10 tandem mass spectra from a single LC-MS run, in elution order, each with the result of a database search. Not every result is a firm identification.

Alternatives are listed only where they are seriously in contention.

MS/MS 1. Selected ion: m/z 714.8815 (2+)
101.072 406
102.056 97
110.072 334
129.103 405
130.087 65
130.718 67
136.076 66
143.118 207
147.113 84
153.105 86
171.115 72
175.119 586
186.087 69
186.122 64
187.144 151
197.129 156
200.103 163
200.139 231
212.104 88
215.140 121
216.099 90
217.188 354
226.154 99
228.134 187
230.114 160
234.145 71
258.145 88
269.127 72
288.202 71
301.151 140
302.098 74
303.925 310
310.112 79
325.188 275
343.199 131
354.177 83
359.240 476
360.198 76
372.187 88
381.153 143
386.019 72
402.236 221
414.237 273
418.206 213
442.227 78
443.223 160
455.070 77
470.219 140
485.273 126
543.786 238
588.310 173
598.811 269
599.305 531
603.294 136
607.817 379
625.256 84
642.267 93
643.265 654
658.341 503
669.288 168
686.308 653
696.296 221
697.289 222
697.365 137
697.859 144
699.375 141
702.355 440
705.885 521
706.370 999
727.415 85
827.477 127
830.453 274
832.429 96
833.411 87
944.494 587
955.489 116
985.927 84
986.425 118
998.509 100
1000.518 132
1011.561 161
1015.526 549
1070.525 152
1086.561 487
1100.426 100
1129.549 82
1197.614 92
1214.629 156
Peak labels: 101.07 -> immonium Q, 175.12 -> y1, 186.09 -> int AN, 187.14 -> a2, 197.13 -> b2-H2O, 200.10 -> int QA, 212.10 -> int TQ-H2O, 215.14 -> b2, 230.11 -> int TQ, 288.20 -> y2, 301.15 -> int TQA, 325.19 -> b3-H2O, 343.20 -> b3, 359.24 -> y3, 372.19 -> int TQAA, 414.24 -> b4, 485.27 -> b5, 543.79 -> y10²⁺, 588.31 -> y5, 598.81 -> y11-H2O²⁺, 607.82 -> y11²⁺, 658.34 -> y12²⁺, 702.36 -> y6, 705.89 -> p-H2O²⁺, 706.37 -> p-NH3²⁺, 727.42 -> b7, 830.45 -> y7, 944.49 -> y8, 955.49 -> b9, 998.51 -> y9-NH3, 1015.53 -> y9, 1070.53 -> b10, 1086.56 -> y10, 1197.61 -> y11-NH3, 1214.63 -> y11
Interpretation: LTQAANKNNDALR - 99%

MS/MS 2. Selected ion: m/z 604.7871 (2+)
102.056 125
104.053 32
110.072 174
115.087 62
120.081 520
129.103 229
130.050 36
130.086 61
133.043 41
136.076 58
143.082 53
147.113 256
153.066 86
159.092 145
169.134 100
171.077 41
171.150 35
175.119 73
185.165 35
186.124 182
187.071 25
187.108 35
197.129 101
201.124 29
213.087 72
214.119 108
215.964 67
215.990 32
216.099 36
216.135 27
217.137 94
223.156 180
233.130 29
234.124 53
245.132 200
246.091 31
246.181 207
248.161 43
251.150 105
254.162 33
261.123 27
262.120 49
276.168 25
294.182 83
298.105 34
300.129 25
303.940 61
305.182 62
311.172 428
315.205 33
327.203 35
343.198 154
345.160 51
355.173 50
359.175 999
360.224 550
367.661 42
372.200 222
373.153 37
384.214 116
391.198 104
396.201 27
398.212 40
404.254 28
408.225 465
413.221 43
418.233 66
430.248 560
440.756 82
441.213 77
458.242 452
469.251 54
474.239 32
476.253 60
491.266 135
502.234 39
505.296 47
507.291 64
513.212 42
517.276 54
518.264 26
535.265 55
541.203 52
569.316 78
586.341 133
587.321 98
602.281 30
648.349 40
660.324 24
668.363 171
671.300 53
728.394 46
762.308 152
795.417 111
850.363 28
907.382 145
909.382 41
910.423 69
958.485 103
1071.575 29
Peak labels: 102.06 -> a1, 129.10 -> y1-H2O, 130.09 -> y1-NH3, 136.08 -> immonium Y, 147.11 -> y1, 159.09 -> immonium W, 201.12 -> y2-NH3, 298.11 -> b3, 305.18 -> y3, 404.25 -> y4, 505.30 -> y5, 513.21 -> a5, 541.20 -> b5, 668.36 -> y6
Interpretation: ED(-18.01)AGWYTVSAK - 25%; else E(-18.01)DAGWYTVSAK - 10%
Localization is not certain.

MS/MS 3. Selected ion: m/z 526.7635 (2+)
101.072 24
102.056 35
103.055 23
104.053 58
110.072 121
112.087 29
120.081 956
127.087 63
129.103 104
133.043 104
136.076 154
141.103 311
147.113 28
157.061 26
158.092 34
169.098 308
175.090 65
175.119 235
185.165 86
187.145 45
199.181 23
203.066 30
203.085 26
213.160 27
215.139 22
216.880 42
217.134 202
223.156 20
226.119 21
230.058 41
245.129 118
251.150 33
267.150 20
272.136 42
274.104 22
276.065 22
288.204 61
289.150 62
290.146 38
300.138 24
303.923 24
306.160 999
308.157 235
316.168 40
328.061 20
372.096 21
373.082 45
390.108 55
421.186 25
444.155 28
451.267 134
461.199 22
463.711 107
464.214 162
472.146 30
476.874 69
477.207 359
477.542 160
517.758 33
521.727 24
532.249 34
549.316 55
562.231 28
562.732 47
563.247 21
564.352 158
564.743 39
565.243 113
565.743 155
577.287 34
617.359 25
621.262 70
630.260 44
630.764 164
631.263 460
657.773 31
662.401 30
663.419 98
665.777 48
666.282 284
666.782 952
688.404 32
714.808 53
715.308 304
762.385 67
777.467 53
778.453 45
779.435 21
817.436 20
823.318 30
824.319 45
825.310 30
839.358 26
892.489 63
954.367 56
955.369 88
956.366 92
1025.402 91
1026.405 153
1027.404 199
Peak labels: 112.09 -> immonium R-NH3, 133.04 -> a1, 136.08 -> immonium Y, 158.09 -> y1-NH3, 175.12 -> y1, 276.07 -> b2, 288.20 -> y2, 372.10 -> b3-H2O, 373.08 -> b3-NH3, 390.11 -> b3, 451.27 -> y3, 472.15 -> b4-NH3, 517.76 -> p-H2O²⁺, 564.35 -> y4, 663.42 -> y5, 777.47 -> y6, 892.49 -> y7
Interpretation: C(+57.02)N(+0.98)NVLYIR - 90%

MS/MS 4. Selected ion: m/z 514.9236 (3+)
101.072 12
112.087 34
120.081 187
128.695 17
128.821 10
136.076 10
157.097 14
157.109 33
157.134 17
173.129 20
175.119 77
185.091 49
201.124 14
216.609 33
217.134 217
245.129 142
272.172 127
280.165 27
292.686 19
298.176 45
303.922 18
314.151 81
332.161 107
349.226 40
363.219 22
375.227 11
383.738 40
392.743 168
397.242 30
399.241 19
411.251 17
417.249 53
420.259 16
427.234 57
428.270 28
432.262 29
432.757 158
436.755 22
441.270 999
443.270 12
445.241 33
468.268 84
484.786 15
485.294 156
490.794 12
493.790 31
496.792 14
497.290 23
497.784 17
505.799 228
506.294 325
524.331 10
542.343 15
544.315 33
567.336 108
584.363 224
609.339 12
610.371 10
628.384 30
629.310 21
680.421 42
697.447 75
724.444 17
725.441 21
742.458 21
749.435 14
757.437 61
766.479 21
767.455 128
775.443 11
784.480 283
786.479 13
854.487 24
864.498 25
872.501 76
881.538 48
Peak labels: 101.07 -> immonium Q, 112.09 -> immonium R-NH3, 157.11 -> y1-H2O, 175.12 -> y1, 272.17 -> y2, 292.69 -> y5²⁺, 468.27 -> y4-NH3, 485.29 -> y4, 567.34 -> y5-NH3, 584.36 -> y5
Interpretation: RC(+57.02)GPDGQWVRGPR as its M+2 isotope - 30%

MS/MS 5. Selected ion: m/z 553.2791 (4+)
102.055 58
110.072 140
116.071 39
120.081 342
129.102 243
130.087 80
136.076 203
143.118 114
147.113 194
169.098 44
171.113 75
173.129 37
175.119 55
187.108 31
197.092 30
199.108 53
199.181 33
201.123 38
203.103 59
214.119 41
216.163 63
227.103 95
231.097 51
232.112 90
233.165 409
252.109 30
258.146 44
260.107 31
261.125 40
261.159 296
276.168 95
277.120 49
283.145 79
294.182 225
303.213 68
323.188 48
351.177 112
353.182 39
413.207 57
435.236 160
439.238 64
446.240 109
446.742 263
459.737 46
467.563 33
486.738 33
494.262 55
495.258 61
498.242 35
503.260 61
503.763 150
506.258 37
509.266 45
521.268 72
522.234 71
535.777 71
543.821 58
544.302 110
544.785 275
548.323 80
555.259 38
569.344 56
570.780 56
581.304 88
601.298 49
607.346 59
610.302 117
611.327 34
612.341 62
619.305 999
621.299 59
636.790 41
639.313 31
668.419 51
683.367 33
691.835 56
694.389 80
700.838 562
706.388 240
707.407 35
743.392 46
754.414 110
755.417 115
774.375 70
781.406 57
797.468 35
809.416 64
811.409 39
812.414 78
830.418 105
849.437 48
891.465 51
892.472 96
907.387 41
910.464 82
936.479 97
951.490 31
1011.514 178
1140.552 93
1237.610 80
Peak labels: no assignments
Interpretation: none found

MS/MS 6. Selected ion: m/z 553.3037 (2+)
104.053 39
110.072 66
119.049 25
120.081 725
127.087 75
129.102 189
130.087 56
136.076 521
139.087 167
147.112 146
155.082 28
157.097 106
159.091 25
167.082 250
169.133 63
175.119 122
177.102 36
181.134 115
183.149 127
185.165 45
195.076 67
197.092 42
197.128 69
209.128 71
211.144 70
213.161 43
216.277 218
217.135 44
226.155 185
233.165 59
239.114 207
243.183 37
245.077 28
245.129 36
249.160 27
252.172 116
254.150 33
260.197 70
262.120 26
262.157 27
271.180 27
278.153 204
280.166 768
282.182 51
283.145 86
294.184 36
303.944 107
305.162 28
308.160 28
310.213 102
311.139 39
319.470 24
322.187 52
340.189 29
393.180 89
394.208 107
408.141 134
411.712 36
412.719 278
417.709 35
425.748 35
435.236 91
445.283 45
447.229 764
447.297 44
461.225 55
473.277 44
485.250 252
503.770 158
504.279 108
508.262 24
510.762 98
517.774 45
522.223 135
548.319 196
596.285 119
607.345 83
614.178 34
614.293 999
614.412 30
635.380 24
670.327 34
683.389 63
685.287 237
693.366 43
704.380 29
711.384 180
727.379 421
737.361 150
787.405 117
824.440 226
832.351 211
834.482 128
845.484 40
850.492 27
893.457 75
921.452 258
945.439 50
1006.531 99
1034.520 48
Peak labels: 120.08 -> immonium F, 136.08 -> immonium Y, 175.12 -> y1, 185.17 -> a2, 213.16 -> b2, 262.16 -> int LS(-18.01)P-H2O, 280.17 -> int LS(-18.01)P, 282.18 -> b3, 305.16 -> y2-NH3, 322.19 -> y2, 340.19 -> int PLE, 412.72 -> y6²⁺, 447.23 -> y7²⁺, 485.25 -> y3, 503.77 -> y8²⁺, 596.29 -> y4-H2O, 614.29 -> y4, 727.38 -> y5, 824.44 -> y6, 893.46 -> y7, 1006.53 -> y8
Interpretation: VLS(-18.01)PLEYFR - 90%

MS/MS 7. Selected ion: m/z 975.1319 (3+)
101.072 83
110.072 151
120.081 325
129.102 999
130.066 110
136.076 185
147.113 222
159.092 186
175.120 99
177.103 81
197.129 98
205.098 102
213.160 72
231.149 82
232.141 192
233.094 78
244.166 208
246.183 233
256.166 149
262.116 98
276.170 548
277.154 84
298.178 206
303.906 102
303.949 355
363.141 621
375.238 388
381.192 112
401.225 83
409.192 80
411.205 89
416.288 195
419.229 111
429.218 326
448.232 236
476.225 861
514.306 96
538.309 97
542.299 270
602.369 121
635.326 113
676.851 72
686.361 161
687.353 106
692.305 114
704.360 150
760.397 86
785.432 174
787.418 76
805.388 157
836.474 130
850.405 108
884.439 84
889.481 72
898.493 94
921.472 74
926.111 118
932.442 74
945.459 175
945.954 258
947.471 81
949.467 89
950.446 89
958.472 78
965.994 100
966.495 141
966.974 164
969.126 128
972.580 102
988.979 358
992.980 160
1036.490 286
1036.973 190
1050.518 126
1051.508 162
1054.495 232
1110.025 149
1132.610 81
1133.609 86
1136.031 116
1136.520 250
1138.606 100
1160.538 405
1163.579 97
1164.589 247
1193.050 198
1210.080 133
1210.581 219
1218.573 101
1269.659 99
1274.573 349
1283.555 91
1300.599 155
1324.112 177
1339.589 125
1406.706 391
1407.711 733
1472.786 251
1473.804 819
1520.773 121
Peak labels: 110.07 -> immonium H, 120.08 -> immonium F, 129.10 -> y1-H2O, 136.08 -> immonium Y, 147.11 -> y1, 159.09 -> immonium W, 246.18 -> y2, 276.17 -> b2, 375.24 -> b3, 416.29 -> y4, 538.31 -> b4, 602.37 -> y5, 635.33 -> b5-NH3, 945.46 -> y16²⁺, 945.95 -> y16²⁺ M+1, 969.13 -> p-NH3³⁺, 972.58 -> y9, 988.98 -> y17²⁺, 1054.50 -> y18²⁺, 1132.61 -> y10, 1133.61 -> y10 M+1, 1136.03 -> y19²⁺, 1193.05 -> y20²⁺, 1269.66 -> y11, 1274.57 -> y21²⁺, 1324.11 -> y22²⁺
Interpretation: FKVYNYMSPTFC(+57.02)DHC(+57.02)GSLLWGLVK as its M+1 isotope - 99%

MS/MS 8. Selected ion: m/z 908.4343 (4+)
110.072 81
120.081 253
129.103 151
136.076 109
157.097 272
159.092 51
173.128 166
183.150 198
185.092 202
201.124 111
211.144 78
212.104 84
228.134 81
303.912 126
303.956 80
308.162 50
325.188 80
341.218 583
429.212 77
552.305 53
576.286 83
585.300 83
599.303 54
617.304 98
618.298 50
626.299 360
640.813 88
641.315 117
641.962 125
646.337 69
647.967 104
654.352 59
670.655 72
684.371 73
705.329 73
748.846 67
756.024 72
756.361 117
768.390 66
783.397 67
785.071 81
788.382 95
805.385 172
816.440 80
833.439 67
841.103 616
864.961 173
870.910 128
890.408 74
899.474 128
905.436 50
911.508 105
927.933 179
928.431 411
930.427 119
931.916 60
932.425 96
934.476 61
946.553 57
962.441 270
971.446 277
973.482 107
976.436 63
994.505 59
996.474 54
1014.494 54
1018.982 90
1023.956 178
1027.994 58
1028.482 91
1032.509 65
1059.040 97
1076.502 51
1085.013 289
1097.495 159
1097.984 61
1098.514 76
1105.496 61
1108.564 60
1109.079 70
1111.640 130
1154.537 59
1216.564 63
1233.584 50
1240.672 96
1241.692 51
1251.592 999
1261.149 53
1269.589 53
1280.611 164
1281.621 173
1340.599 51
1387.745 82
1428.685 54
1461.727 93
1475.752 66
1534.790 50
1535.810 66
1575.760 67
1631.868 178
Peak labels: 110.07 -> immonium H, 120.08 -> immonium F, 129.10 -> y1-H2O, 136.08 -> immonium Y, 159.09 -> immonium W, 325.19 -> int INP, 429.21 -> int NSIN, 552.31 -> y4, 585.30 -> b6, 617.30 -> y10-H2O²⁺, 626.30 -> y10²⁺, 647.97 -> b17³⁺, 684.37 -> b7, 748.85 -> b13²⁺, 756.02 -> b20³⁺, 756.36 -> b20³⁺ M+1, 788.38 -> y13²⁺, 805.39 -> b14²⁺, 870.91 -> b15²⁺, 927.93 -> b16²⁺, 928.43 -> b16²⁺ M+1, 934.48 -> b9, 962.44 -> b17-H2O²⁺, 971.45 -> b17²⁺, 996.47 -> y7, 1018.98 -> b18-H2O²⁺, 1027.99 -> b18²⁺, 1076.50 -> b19-NH3²⁺, 1085.01 -> b19²⁺, 1154.54 -> y9, 1216.56 -> b11-H2O, 1233.58 -> y10-H2O, 1251.59 -> y10, 1461.73 -> y12, 1575.76 -> y13
Interpretation: NGKDVAVSYYHFDLMNSINPLPGTWEEYLEK as its M+1 isotope - 85%

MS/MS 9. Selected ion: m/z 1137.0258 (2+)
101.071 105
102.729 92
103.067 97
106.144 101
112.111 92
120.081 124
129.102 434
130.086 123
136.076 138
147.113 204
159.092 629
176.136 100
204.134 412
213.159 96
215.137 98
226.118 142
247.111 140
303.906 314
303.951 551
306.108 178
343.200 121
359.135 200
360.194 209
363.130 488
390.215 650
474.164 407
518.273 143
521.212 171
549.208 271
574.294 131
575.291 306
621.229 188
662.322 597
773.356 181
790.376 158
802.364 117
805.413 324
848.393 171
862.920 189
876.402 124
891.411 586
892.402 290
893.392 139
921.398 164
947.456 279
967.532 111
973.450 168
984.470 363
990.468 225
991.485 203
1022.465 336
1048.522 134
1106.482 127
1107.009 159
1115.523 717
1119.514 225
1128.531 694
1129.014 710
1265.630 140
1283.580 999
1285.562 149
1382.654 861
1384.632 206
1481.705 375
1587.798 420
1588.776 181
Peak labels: 101.07 -> immonium Q, 120.08 -> immonium F, 129.10 -> y1-H2O, 130.09 -> y1-NH3, 147.11 -> y1, 159.09 -> immonium W, 204.13 -> y2, 306.11 -> b2, 359.14 -> int DGW, 363.13 -> b3, 390.22 -> y3, 474.16 -> int DGWD, 518.27 -> y4, 521.21 -> a4, 549.21 -> b4, 575.29 -> y5, 662.32 -> y6, 773.36 -> y7-NH3, 790.38 -> y7, 805.41 -> y14²⁺, 862.92 -> y15²⁺, 891.41 -> b7, 947.46 -> y16-NH3²⁺, 973.45 -> b8-NH3, 984.47 -> y17²⁺, 990.47 -> b8, 1022.47 -> y9, 1119.51 -> b9-H2O, 1128.53 -> p-NH3²⁺, 1283.58 -> y11, 1382.65 -> y12, 1481.71 -> y13
Interpretation: (+43.01)-FDGWDKVVFNTMQSGQWGK - 85%

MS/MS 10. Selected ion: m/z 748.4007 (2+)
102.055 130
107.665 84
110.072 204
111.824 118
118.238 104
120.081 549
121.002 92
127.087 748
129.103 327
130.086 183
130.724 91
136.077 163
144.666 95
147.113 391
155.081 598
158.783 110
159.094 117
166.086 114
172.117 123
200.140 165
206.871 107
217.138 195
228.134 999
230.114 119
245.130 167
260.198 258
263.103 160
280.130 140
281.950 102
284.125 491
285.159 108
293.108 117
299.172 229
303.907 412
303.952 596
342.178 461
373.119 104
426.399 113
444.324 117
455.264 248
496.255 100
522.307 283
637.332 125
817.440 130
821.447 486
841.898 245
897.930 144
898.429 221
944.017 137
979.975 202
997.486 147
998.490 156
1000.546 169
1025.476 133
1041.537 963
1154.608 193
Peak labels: 136.08 -> immonium Y, 200.14 -> a2, 228.13 -> b2, 285.16 -> int NLG, 342.18 -> b3, 455.26 -> b4, 522.31 -> y4, 637.33 -> y5, 821.45 -> y7, 1041.54 -> y9, 1154.61 -> y10
Interpretation: (+43.01)-ALNLGYALDYALR - 85%

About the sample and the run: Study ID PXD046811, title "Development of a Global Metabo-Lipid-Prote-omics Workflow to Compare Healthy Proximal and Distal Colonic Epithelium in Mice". Origin (species): Mus musculus. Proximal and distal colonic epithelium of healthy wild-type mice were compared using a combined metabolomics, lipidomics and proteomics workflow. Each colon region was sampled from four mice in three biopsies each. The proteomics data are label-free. Experimental condition: genotype: wild type; health: healthy. Digestion was done with trypsin. The fragmentation method was HCD, and the measurements were made on Q Exactive HF-X.